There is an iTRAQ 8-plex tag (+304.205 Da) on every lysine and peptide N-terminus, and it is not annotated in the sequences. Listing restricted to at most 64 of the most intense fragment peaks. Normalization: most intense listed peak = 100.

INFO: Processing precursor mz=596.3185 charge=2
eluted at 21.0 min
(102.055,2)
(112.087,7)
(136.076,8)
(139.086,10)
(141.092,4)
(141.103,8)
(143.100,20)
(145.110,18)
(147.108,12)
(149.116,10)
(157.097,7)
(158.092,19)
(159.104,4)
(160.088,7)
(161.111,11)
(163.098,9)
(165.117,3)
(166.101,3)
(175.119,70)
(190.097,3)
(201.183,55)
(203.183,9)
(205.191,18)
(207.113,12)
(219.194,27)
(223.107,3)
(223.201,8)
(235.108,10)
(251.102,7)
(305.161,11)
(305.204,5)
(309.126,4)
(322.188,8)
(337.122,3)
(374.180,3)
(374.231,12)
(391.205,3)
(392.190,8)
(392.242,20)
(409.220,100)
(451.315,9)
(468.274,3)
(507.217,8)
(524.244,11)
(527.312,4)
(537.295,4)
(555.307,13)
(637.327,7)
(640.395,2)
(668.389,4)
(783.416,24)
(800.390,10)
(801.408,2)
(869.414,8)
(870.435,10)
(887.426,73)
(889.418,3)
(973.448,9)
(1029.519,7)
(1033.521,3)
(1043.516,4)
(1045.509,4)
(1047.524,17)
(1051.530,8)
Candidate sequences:
* SYIDSFR (confidence 99%)
PTMs: only the fixed ones; Chemical formula: C47[13C]7H82N13[15N]O16; Precursor error: -1.2 ppm; Explained intensity: 45%; Observed mass: 1190.622 Da
Ion assignments:
y3: 409.220
y1: 175.119
b4: 783.416
b1: 392.242
y1-NH3: 158.092
b2: 555.307
internal-SF-CO: 207.113
y4: 524.244
y2-NH3: 305.161
y6: 800.390
internal-SF: 235.108
y4-NH3: 507.217
y2: 322.188
y3-NH3: 392.190
imm(Y): 136.076
imm(R-NH3): 112.087
y5: 637.327
b3: 668.389
b2-H2O: 537.295
a2: 527.312
y3-H2O: 391.205
a3: 640.395

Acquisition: The biological source of the sample is Acanthochromis polyacanthus. The study examines how elevated CO2 (short-term, long-term developmental and inter-generational exposure) affects the brain proteome of 5-week-old juvenile spiny damselfish whose parents were either behaviourally sensitive or tolerant to elevated CO2. Pools of three brains per treatment and parental phenotype were labelled with iTRAQ 8-plex, giving two experiments (two family lines) each mixing four CO2 treatments for two parental phenotypes. Recorded for this sample: material: whole brain; time: juvenile, 5 weeks old; extract: protein, tryptic peptides, SCX fractionated; mixed channels: control and elevated CO2 (short-term, long-term, inter-generational) for sensitive and tolerant parental phenotypes. Proteolysis was carried out with trypsin. The mass spectrometer used for acquisition was Q Exactive HF.